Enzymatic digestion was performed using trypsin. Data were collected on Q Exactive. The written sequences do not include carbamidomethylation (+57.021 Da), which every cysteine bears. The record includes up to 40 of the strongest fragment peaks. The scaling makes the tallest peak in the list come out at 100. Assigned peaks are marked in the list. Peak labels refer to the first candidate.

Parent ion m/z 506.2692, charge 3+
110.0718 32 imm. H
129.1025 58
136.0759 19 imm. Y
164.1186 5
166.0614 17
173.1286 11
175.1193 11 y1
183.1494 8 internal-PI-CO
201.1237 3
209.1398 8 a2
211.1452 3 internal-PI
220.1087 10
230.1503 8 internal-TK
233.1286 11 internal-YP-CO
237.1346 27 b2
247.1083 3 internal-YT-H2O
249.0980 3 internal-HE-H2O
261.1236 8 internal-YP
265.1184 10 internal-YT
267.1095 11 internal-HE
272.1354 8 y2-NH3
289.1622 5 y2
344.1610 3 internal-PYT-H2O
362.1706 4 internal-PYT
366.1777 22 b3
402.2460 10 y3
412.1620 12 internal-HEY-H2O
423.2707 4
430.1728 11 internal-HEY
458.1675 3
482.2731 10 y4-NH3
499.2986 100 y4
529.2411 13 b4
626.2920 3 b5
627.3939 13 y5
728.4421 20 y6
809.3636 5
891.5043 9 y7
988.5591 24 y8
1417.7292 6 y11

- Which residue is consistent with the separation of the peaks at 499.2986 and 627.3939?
  They sit 128.0953 apart, and that matches lysine (K) (residue mass 128.0950).

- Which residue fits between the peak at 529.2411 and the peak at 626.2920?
  Observed difference: 97.0509. Matching residue: proline (P). Residue mass: 97.0528.

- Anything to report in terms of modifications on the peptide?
  Nope.

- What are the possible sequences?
  * VHEYPYTKPINR	99%

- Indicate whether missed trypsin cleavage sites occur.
  The peptide contains none.